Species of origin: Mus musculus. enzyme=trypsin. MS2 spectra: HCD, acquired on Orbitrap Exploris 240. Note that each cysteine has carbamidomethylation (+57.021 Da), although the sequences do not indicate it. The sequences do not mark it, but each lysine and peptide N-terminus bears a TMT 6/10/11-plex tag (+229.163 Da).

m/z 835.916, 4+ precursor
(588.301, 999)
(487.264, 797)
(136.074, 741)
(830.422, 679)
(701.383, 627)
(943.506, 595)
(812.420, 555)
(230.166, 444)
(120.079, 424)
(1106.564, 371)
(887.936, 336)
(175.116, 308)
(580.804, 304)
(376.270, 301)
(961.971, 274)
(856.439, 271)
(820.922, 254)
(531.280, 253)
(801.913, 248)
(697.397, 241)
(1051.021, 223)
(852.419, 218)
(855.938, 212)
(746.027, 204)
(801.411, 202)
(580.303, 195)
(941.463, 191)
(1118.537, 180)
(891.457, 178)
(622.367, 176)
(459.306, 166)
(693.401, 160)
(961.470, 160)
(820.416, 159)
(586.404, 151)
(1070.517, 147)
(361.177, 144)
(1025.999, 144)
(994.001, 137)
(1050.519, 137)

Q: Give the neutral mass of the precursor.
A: 3339.635 Da, from (m/z − 1.00728) × 4.

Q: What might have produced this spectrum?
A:
  EQPLDEEM(+15.99)KEAFQNAYLELGGLGER: 99%

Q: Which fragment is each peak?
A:
175.12: y1
361.18: y3
531.28: y5
588.30: y6
701.38: y7
830.42: y8
943.51: y9
1106.56: y10
487.26: b2
697.40: b4
812.42: b5
941.46: b6
852.42: b10++
887.94: b11++
961.47: b12++
580.30: y11-H2O++
120.08: imm. F
136.07: imm. Y
230.17: tag ion
961.97: b12++ iso1

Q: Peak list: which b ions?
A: b2, b4, b5, b6, b10, b11 and b12.

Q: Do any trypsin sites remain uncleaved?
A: Yes, 1; the enzyme did not cut after K9.

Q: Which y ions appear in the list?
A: y1, y3, y5, y6, y7, y8, y9 and y10.

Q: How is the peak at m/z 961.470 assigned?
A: m/z 961.470 is assigned as b12++, that is, the first 12 residues (EQPLDEEMKEAF), charge 2+.